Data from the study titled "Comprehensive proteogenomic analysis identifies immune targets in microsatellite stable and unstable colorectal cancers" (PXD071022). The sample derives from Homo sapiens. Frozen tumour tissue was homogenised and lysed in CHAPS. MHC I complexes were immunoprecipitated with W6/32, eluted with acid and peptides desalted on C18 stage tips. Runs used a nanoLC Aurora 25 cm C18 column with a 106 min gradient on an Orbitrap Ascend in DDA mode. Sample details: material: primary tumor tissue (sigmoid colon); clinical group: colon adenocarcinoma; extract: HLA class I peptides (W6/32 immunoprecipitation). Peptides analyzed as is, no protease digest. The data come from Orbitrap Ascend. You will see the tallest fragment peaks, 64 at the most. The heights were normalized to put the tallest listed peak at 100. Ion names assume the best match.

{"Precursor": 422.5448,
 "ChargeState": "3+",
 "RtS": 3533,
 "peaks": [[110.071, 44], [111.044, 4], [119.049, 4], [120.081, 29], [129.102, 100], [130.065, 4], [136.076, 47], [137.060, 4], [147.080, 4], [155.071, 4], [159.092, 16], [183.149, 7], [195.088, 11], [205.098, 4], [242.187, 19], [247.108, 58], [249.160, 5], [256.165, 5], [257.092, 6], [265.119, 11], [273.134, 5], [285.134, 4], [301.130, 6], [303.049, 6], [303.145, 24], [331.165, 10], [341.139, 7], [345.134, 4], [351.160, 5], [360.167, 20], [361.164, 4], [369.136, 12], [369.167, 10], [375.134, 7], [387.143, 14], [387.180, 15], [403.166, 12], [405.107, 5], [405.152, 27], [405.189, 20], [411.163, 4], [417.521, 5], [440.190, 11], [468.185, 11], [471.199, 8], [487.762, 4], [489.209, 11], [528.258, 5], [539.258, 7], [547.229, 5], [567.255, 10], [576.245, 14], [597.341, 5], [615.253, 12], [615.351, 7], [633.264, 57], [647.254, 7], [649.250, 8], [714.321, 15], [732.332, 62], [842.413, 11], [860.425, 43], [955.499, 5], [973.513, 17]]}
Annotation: [(732.332, "y7"), (633.264, "y6"), (136.076, "Imm-Y"), (110.071, "Imm-H"), (860.425, "y8"), (120.081, "Imm-F"), (303.145, "y2"), (360.167, "y3"), (242.187, "internal-LK"), (973.513, "y9"), (714.321, "y7-H2O"), (576.245, "y5"), (615.253, "y6-H2O"), (265.119, "a2"), (489.209, "y4"), (195.088, "internal-GH"), (842.413, "y8-H2O"), (471.199, "y4-H2O"), (615.351, "b5-H2O"), (955.499, "y9-H2O"), (285.134, "y2-H2O"), (411.163, "internal-SEGH")]
Suggested sequence: EYLKVGSEGHF
Probability correct: 0.99
PTMs: none | Elemental formula: C58H84N14O18 | Monoisotopic mass: 1264.6088 Da | Precursor mass error: +3.0 ppm | Intensity explained: 50% | Bonds covered: 8 of 10 | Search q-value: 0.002 | Source protein: Lipocalin-15 (LCN15, Q6UWW0) | Location: 89-99 | Stretches of unproven order: E1-Y2, H10-F11